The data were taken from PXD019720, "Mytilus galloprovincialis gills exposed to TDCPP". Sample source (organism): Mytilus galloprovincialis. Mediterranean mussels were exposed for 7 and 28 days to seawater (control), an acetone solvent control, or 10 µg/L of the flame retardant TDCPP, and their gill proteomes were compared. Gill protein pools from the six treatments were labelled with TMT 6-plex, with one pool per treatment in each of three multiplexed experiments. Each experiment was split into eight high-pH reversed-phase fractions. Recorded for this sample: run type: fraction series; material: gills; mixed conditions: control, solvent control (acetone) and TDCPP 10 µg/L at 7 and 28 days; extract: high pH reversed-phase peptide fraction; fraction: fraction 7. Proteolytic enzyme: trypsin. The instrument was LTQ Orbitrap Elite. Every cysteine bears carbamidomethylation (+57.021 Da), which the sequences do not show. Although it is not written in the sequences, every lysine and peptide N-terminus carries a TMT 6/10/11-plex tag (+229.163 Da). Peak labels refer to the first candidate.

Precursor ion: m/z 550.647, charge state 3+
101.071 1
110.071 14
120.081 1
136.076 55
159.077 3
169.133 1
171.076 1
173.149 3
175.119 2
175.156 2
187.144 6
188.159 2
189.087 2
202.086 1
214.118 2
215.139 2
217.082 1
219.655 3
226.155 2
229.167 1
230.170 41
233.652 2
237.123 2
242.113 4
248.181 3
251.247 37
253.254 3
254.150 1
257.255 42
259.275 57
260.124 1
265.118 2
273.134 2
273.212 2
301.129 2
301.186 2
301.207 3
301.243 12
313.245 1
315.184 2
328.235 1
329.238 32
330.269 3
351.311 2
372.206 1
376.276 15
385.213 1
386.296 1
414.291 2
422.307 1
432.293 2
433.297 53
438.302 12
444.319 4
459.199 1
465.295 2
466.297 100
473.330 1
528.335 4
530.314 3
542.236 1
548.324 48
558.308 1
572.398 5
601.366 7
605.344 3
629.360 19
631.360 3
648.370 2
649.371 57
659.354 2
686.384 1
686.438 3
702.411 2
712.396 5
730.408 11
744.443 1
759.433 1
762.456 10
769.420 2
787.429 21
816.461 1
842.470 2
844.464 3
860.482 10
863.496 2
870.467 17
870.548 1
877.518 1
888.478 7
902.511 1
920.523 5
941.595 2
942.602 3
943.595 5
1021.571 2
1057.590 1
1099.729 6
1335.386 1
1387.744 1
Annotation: 376.276: y1 +K | 433.297: y2 +G | 548.324: y3 +N(deam) | 649.371: y4 +T | 762.456: y5 +L | 863.496: y6 +T | 920.523: y7 +G | 1021.571: y8 +T | 329.238: b1 +V | 466.297: b2 +H | 233.652: b2^2 | 629.360: b3 +Y | 315.184: b3^2 | 730.408: b4 +T | 787.429: b5 +G | 888.478: b6 +T | 530.314: y3-H2O | 631.360: y4-H2O | 744.443: y5-H2O | 902.511: y7-H2O | 712.396: b4-H2O | 769.420: b5-H2O | 385.213: b5-H2O^2 | 870.467: b6-H2O | 301.243: a1 | 438.302: a2 | 601.366: a3 | 702.411: a4 | 759.433: a5 | 860.482: a6 | 159.077: internal TG | 187.144: internal TL-CO | 189.087: internal TN(deam)-CO | 215.139: internal TL | 217.082: internal TN(deam) | 237.123: internal YT-CO | 242.113: internal TGT-H2O | 260.124: internal TGT | 265.118: internal YT | 273.134: internal HY-CO | 301.129: internal HY | 459.199: internal HYTG | 110.071: H immonium | 136.076: Y immonium | 230.170: cleaved tag
Rank 1: VHYTGTLTN(deam)GK [99%]
Modified residues: deamidation on N9
Chemical formula: C68[13C]8H122N16[15N]2O22
Calculated monoisotopic mass: 1648.9190 Da
Explained intensity: 71%
Protein match: peptidylprolyl isomerase (MGAL_10B090571, A0A8B6EBJ6)
Taxon: Mytilus galloprovincialis
Precursor neutral mass: 1648.919 Da
Residues the ladder does not order: none